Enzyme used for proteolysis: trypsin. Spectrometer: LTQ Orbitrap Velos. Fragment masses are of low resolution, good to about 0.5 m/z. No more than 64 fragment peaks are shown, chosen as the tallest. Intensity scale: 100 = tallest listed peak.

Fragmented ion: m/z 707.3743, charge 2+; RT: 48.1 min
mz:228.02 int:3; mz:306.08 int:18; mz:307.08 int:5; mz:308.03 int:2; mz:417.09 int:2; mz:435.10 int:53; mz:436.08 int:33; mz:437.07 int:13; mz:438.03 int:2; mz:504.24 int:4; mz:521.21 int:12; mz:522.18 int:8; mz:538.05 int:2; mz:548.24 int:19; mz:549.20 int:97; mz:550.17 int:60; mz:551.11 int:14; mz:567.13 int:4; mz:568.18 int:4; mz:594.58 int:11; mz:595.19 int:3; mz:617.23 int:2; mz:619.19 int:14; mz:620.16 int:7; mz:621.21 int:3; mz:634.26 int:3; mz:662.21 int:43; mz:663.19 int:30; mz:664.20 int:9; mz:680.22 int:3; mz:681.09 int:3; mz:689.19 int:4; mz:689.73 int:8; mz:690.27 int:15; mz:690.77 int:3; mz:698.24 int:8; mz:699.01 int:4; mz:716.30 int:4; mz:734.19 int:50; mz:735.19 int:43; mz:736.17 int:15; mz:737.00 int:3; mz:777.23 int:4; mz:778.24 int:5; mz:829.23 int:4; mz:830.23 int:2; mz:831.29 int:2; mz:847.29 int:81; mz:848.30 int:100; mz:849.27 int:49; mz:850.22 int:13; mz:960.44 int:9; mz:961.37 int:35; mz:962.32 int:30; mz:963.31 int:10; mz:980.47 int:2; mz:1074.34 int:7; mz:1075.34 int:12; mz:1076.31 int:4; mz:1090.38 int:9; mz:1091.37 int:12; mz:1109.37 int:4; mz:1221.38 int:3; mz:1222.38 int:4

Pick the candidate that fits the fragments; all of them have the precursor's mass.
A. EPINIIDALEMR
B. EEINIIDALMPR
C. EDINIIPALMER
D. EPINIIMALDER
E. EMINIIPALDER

Candidate A: EPINIIDALEMR.

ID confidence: very high
Marked peaks: 306.08 y2 | 417.09 y3-18 | 435.10 y3 | 548.24 y4 | 549.20 b5-18 | 567.13 b5 | 594.58 y10^2 | 619.19 y5 | 620.16 y5 M+1 | 662.21 b6-18 | 680.22 b6 | 698.24 precursor-18^2 | 716.30 y6-18 | 734.19 y6 | 777.23 b7-18 | 778.24 b7-17 | 829.23 y7-18 | 847.29 y7 | 848.30 b8-18 | 849.27 b8-18 M+1 | 960.44 y8 | 961.37 b9-18 | 1090.38 b10-18 | 1091.37 b10-17